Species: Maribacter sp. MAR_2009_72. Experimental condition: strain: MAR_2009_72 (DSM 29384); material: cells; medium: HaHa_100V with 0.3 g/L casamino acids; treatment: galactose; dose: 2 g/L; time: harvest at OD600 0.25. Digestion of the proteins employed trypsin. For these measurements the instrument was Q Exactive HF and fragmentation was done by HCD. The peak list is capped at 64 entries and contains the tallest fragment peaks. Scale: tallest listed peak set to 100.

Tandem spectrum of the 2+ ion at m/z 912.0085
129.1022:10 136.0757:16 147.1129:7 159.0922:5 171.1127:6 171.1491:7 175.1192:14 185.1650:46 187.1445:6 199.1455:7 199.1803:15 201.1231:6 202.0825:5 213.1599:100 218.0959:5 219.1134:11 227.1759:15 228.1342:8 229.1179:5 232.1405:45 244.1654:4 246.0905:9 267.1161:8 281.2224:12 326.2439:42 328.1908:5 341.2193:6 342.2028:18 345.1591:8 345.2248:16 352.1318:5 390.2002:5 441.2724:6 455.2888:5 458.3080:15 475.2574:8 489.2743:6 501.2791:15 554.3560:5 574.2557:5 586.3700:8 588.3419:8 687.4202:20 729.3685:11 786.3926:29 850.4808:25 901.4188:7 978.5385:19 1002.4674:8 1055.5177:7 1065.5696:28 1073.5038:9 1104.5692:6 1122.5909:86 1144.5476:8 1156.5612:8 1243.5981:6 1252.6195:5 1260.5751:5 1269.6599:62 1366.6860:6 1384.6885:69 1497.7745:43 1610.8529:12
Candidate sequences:
1) VLILDFGSQYTQLIGR (prob. 0.99)
Precursor error: +2.0 ppm
Bond coverage: 14 of 15
Source protein: GMP synthase [glutamine-hydrolyzing] (guaA, A0ABY0U3A4)
Order taken from the database: V1-L2
Peak assignments: 175.12 -> y1, 232.14 -> y2, 345.22 -> y3, 458.31 -> y4, 586.37 -> y5, 687.42 -> y6, 850.48 -> y7, 978.54 -> y8, 1065.57 -> y9, 1122.59 -> y10, 1269.66 -> y11, 1384.69 -> y12, 1497.77 -> y13, 1610.85 -> y14, 213.16 -> b2, 326.24 -> b3, 554.36 -> b5, 1366.69 -> y12-H2O, 185.17 -> a2, 171.11 -> internal IG, 199.18 -> internal LI-CO, 201.12 -> internal LD-CO, 227.18 -> internal LI, 229.12 -> internal LD, 342.20 -> internal ILD, 455.29 -> internal LILD, 489.27 -> internal ILDF, 136.08 -> immonium Y